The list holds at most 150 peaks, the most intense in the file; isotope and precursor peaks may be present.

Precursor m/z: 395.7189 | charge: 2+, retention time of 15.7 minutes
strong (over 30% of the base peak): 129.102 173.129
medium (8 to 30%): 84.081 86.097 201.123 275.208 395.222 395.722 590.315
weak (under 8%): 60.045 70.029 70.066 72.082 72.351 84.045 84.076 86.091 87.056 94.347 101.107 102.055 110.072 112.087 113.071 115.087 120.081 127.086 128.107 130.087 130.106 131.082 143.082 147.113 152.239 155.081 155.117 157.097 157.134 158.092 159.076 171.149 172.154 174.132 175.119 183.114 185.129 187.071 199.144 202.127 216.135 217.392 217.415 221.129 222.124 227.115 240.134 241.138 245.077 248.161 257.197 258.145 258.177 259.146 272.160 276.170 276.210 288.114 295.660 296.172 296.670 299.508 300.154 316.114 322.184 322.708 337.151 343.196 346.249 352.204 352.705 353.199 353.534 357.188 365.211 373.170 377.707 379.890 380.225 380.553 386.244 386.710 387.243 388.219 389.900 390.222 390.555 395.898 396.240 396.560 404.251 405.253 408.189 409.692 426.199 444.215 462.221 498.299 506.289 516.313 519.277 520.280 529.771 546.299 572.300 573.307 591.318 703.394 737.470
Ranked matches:
#1 SLADEKK (prob. 0.99)
Mods: none | Chemical formula: C33H59N9O13 | Theoretical neutral mass: 789.4232 Da | Explained intensity: 74% | Precursor neutral mass: 789.423 Da | Order not shown by the fragments: none
Labelled peaks: 147.113 y1 | 275.208 y2 | 404.251 y3 | 519.277 y4 | 590.315 y5 | 295.660 y5^2 | 703.394 y6 | 352.204 y6^2 | 201.123 b2 | 272.160 b3 | 129.102 y1-H2O | 130.087 y1-NH3 | 257.197 y2-H2O | 386.244 y3-H2O | 572.300 y5-H2O | 343.196 y6-H2O^2 | 183.114 b2-H2O | 60.045 a1 | 173.129 a2 | 386.710 p-H2O^2 | 395.722 p^2 | 157.134 internal LA-CO | 159.076 internal AD-CO | 185.129 internal LA | 187.071 internal AD | 240.134 internal EK-H2O | 245.077 internal DE | 258.145 internal EK | 300.154 internal LAD | 316.114 internal ADE | 373.170 internal DEK | 84.045 E-H2O immonium | 84.081 K-NH3 immonium | 86.097 L/I immonium | 101.107 K immonium | 102.055 E immonium | 130.106 y1-H2O isotope | 174.132 a2 isotope | 202.127 b2 isotope | 241.138 internal EK-H2O isotope | 259.146 internal EK isotope | 276.210 y2 isotope | 352.705 y6^2 isotope | 387.243 y3-H2O isotope | 405.253 y3 isotope | 520.280 y4 isotope | 573.307 y5-H2O isotope | 591.318 y5 isotope

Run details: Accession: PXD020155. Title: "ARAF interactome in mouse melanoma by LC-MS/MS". Organism(s): Mus musculus. The sample: strain: NRAS-mutated mouse melanoma cells; material: cultured melanoma cells; medium: HAM F-12 with 10% fetal bovine serum; extract: anti-ARAF immunoprecipitation, on-bead tryptic digest. The proteins underwent trypsin digestion. Fragmentation by HCD; spectra measured on Q Exactive HF-X.